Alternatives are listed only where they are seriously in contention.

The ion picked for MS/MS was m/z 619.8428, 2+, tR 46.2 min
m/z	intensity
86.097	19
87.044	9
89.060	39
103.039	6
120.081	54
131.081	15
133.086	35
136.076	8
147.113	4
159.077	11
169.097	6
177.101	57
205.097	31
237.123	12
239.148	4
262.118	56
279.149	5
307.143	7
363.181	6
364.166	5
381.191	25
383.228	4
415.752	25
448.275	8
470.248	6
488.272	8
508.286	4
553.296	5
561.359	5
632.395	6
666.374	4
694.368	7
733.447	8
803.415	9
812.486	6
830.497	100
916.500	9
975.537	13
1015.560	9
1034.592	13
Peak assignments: [(147.113, "y1 +K"), (448.275, "y4 +STL"), (561.359, "y5 +L"), (632.395, "y6 +A"), (733.447, "y7 +T"), (830.497, "y8 +P"), (415.752, "y8^2"), (1034.592, "y10 +GF"), (205.097, "b2 +GF"), (262.118, "b3 +G"), (812.486, "y8-18"), (177.101, "a2"), (383.228, "internal-PTAL"), (86.097, "imm L/I"), (120.081, "imm F")]
Putative peptide: GFGFPTALSTLK
Certainty: firm
Mods: none
Monoisotopic mass: 1237.6707 Da
Error: +0.3 ppm
Intensity explained: 59%
Bonds covered: 8 of 11
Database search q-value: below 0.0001
Organism: Nezara viridula

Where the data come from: The sample analysed here came from Nezara viridula. Conditions of this sample: material: salivary glands; sex and stage: mature female; extract: soluble protein extract, trypsin digest. Cleaved with trypsin. MS instrument: Q Exactive Plus.